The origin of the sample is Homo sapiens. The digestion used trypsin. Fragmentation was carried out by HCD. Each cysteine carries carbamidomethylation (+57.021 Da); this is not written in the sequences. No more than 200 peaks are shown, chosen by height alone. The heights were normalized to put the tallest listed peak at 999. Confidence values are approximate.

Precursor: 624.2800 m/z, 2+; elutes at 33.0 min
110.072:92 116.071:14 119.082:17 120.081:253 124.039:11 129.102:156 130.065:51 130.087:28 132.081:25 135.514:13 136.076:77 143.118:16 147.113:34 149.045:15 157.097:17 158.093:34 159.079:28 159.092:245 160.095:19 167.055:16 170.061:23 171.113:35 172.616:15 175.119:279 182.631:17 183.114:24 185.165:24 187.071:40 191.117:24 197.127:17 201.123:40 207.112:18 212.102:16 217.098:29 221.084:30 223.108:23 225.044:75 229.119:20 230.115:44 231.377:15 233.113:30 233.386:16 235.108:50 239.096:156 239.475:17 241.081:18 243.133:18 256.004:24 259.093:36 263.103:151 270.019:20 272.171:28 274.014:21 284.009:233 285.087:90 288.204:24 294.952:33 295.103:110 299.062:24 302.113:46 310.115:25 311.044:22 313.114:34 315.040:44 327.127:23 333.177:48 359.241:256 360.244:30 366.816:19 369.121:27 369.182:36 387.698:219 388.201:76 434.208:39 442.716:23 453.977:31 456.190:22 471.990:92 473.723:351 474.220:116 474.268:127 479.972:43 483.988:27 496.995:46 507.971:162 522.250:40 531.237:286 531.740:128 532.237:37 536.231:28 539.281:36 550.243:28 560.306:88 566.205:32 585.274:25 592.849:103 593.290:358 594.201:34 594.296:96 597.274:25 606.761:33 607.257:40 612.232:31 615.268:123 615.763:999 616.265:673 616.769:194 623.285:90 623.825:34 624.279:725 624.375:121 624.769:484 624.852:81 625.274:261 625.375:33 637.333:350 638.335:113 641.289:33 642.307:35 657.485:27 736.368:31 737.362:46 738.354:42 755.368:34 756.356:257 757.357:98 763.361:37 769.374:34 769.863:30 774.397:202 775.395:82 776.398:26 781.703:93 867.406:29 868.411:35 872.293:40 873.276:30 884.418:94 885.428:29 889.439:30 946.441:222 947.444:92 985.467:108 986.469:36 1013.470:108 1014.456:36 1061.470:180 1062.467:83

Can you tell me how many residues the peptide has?
10 residues in total.

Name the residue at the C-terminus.
Arginine (R)

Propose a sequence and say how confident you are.
WDGDHYDALR
Estimated probability: 0.90

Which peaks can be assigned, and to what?
- 110.072: imm H
- 136.076: imm Y
- 158.093: y1-NH3
- 159.092: imm W
- 160.095: imm W isotope
- 175.119: y1
- 187.071: internal DA
- 288.204: y2
- 302.113: b2
- 310.115: internal GDH
- 359.241: y3
- 360.244: y3 isotope
- 387.698: y6(2+)
- 388.201: y6(2+) isotope
- 473.723: y8(2+)
- 474.220: y8(2+) isotope
- 474.268: y4
- 531.237: y9(2+)
- 531.740: y9(2+) isotope
- 532.237: y9(2+) 2nd isotope
- 615.268: prec-H2O(2+)
- 615.763: prec-NH3(2+)
- 616.265: prec-NH3(2+) isotope
- 616.769: prec-NH3(2+) 2nd isotope
- 624.279: prec(2+)
- 637.333: y5
- 638.335: y5 isotope
- 774.397: y6
- 775.395: y6 isotope
- 776.398: y6 2nd isotope
- 946.441: y8
- 947.444: y8 isotope
- 1061.470: y9
- 1062.467: y9 isotope